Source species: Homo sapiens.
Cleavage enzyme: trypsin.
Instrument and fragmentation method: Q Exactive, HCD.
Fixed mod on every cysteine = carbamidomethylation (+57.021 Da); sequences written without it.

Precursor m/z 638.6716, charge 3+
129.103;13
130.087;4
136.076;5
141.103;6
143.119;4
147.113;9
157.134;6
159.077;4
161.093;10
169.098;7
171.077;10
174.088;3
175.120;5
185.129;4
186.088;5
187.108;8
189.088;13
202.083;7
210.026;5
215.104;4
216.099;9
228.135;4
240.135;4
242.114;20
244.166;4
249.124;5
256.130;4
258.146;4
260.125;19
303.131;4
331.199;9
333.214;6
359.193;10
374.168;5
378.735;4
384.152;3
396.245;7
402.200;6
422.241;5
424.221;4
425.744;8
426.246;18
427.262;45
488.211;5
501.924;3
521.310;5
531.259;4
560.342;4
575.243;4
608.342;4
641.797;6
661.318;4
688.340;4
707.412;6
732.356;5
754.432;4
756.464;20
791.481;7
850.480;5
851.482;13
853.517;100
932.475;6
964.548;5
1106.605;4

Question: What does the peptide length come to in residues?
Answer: 19 residues.

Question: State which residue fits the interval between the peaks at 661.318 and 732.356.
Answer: A residue mass of 71.037, that of alanine (A), matches the observed gap of 71.038.

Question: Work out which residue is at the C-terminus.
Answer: K, that is, lysine.

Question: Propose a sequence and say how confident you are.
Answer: TSAVSSQANSQPPVQVSVK
Assignment confidence: 0.99
Other candidates: none in contention

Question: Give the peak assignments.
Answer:
mz,ion
129.103,y1-H2O
130.087,y1-NH3
147.113,y1
159.077,int SA
161.093,a2
169.098,int VS-H2O
171.077,b2-H2O
174.088,int NS-CO
186.088,int AN
187.108,int VS
189.088,b2
202.083,int NS
216.099,int SQ
228.135,int VQ
240.135,int SAV-H2O
242.114,b3-H2O
258.146,int SAV
260.125,b3
303.131,int SSQ
331.199,a4
333.214,y3
359.193,b4
374.168,int SSQA
378.735,y7++
402.200,int VSSQ
422.241,int QPPV
427.262,y8++
521.310,int PPVQV
560.342,y5
608.342,int PPVQVS
661.318,b7
732.356,b8
756.464,y7
853.517,y8
964.548,y9-NH3

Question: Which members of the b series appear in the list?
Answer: b2, b3, b4, b7 and b8.

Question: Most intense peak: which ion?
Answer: The peak at m/z 853.517 is the ion y8, which here means the last 8 residues (PPVQVSVK), charge 1+.

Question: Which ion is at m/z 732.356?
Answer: The m/z 732.356 peak is b8, meaning the first 8 residues (TSAVSSQA), charge 1+.